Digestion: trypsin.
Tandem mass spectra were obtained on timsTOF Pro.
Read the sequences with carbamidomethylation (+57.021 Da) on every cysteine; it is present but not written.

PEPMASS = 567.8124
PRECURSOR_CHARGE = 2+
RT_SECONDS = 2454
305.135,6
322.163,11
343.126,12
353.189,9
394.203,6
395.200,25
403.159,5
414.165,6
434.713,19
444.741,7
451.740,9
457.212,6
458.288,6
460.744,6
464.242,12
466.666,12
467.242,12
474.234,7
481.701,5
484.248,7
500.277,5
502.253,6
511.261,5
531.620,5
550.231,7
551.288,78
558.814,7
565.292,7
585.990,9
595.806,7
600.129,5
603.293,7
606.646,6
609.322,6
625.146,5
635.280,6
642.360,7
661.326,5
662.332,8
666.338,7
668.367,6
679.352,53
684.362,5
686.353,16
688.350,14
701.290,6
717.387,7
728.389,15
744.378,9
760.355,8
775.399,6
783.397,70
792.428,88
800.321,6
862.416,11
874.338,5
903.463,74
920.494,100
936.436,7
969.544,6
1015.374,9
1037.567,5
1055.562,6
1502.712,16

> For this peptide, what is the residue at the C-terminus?
Arginine, i.e. R.

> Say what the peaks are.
{"y(3)": 395.200, "y(5)": 551.288, "y(6)": 679.352, "y(7)": 792.428, "y(8)": 920.494, "y(8)^2+": 460.744, "y(6)-NH3": 662.332, "y(7)-NH3": 775.399, "y(8)-NH3": 903.463, "precursor-H2O^2+": 558.814}

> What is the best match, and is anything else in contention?
TLQLQGVGYR (prob. 99%)

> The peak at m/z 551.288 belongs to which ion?
The ion observed at m/z 551.288 is y(5). It represents the last 5 residues (GVGYR), charge 1+.

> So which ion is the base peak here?
Peak m/z 920.494 -> y(8): the last 8 residues (QLQGVGYR), charge 1+.

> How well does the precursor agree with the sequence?
The calculated m/z is 567.8169, so the error is -8.0 ppm.